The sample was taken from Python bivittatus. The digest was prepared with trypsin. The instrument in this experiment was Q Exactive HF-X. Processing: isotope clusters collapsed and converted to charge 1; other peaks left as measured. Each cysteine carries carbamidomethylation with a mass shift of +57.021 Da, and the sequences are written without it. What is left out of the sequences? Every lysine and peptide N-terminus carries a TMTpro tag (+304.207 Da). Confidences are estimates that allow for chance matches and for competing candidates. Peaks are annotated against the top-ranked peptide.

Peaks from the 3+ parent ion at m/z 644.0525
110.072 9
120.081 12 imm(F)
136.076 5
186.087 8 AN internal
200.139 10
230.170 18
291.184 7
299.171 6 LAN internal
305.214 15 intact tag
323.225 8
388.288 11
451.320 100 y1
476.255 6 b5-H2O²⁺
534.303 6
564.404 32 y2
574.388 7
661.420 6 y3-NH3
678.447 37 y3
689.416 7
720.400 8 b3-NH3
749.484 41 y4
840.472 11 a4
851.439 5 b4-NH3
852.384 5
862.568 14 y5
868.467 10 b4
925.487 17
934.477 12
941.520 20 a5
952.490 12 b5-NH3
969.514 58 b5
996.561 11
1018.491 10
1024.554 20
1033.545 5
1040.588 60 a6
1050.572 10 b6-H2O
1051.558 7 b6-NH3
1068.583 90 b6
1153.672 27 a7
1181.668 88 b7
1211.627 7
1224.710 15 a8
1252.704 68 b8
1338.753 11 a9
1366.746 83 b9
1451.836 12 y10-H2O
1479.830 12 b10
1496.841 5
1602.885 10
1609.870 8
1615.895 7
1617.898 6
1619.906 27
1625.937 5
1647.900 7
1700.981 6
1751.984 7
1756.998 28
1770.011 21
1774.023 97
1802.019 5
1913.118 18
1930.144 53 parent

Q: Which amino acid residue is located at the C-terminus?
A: Lysine [K].

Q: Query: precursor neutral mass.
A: Neutral mass: 1929.136 Da; formula: (m/z − 1.00728) × 3.

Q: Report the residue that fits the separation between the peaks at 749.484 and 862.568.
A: The gap equals 113.084 and corresponds to leucine or isoleucine (L/I), which has a residue mass of 113.084.

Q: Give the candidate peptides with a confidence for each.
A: {"REFMTVLANIK": "99%"}

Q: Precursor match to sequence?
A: -0.5 ppm, based on a calculated m/z of 644.0528.